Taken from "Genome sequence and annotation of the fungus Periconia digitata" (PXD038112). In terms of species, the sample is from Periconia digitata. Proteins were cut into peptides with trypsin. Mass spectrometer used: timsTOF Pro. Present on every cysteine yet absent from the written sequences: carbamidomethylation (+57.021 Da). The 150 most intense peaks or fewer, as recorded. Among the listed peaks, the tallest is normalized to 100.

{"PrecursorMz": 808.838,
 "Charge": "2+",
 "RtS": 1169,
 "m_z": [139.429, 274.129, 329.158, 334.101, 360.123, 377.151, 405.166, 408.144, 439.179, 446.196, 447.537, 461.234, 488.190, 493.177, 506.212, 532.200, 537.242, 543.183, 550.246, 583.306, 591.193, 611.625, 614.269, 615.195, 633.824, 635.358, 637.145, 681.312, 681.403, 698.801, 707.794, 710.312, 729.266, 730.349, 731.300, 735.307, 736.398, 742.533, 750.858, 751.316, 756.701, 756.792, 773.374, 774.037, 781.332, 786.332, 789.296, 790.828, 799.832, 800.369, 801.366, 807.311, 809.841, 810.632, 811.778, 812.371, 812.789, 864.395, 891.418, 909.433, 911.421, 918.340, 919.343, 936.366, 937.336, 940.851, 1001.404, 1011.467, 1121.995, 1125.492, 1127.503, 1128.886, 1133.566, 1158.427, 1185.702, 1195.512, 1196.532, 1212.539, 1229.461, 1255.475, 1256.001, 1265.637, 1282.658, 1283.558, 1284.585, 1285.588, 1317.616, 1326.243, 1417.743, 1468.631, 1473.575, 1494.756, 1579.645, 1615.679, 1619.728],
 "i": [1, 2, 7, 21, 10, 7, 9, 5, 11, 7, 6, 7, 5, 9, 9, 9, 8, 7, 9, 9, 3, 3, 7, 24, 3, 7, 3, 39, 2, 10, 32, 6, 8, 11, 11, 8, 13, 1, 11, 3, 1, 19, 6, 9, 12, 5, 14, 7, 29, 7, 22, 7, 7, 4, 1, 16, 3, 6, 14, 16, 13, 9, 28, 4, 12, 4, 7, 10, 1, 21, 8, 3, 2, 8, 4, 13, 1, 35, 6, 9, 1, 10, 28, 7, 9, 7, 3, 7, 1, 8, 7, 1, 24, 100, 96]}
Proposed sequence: SDMASDTVEGYANEK, 0.90
Formula: C65H101N17O29S; Calculated mass: 1615.6672 Da; From protein: Major facilitator superfamily (MFS) profile domain-containing protein (PDIGIT_LOCUS8325, A0A9W4UI05); Taxon: Periconia digitata; Order taken from the database: S1-D2, D6-T7, V8-E9, G10-Y11, A12-K15
Ions assigned: y4 = 461.234; y6 = 681.312; y8 = 909.433; y10 = 1125.492; y11 = 1212.539; y12 = 1283.558; y13^2 = 707.794; b3 = 334.101; b9 = 936.366; y8-H2O = 891.418; y11-NH3 = 1195.512; y13-H2O^2 = 698.801; y14-NH3^2 = 756.792; b8-H2O = 789.296; b9-H2O = 918.340; precursor-H2O^2 = 799.832